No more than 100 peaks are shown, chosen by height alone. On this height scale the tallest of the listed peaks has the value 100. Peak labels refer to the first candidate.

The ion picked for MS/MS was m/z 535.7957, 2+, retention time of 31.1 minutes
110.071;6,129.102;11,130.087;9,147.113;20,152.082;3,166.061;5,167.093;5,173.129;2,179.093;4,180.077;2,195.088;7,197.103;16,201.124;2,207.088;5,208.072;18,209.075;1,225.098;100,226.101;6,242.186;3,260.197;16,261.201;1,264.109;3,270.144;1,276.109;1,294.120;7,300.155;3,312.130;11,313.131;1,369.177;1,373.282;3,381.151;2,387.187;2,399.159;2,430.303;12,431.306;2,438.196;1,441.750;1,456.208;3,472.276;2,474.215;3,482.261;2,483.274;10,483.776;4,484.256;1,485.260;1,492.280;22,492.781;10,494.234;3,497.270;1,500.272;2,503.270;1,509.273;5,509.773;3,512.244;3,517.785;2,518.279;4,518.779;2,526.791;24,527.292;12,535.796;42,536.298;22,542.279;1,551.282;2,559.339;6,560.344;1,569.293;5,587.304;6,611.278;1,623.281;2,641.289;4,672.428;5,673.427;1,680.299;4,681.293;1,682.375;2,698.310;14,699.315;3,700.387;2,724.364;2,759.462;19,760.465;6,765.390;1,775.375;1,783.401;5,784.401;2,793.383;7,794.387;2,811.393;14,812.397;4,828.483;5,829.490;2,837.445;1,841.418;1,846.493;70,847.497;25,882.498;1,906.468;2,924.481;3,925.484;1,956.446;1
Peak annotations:
225.098 b2
846.493 y8
535.796 precursor(2+)
847.497 y8 isotope
526.791 precursor-H2O(2+)
536.298 precursor(2+) isotope
492.280 y9(2+)
147.113 y1
759.462 y7
197.103 a2
260.197 y2
811.393 b8
698.310 b7
430.303 y4
527.292 precursor-H2O(2+) isotope
312.130 b3
129.102 y1-H2O
483.274 y9-H2O(2+)
492.781 y9(2+) isotope
130.087 y1-NH3
294.120 b3-H2O
793.383 b8-H2O
226.101 b2 isotope
110.071 immonium H
760.465 y7 isotope
783.401 a8
828.483 y8-H2O
207.088 b2-H2O
672.428 y6
812.397 b8 isotope
680.299 b7-H2O
641.289 b6
483.776 y9-H2O(2+) isotope
699.315 b7 isotope
924.481 b9
242.186 y2-H2O
300.155 internal LEG
373.282 y3
512.244 b5
494.234 b5-H2O
201.124 internal SL
381.151 b4-H2O
399.159 b4
906.468 b9-H2O
794.387 b8-H2O isotope
829.490 y8-H2O isotope
784.401 a8 isotope
431.306 y4 isotope
623.281 b6-H2O
387.187 internal SLEG
173.129 internal SL-CO
925.484 b9 isotope
261.201 y2 isotope
673.427 y6 isotope
313.131 b3 isotope
Candidate peptides:
- SHSSLEGLLK (confidence 0.99)
Modifications: none
Theoretical neutral mass: 1069.5768 Da
Explained intensity: 83%
Bond coverage: 9 of 9
Observed mass: 1069.577 Da
Order not shown by the fragments: none

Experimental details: The sample: run type: standard. Tandem mass spectra were obtained by HCD. Source: synthetic peptides.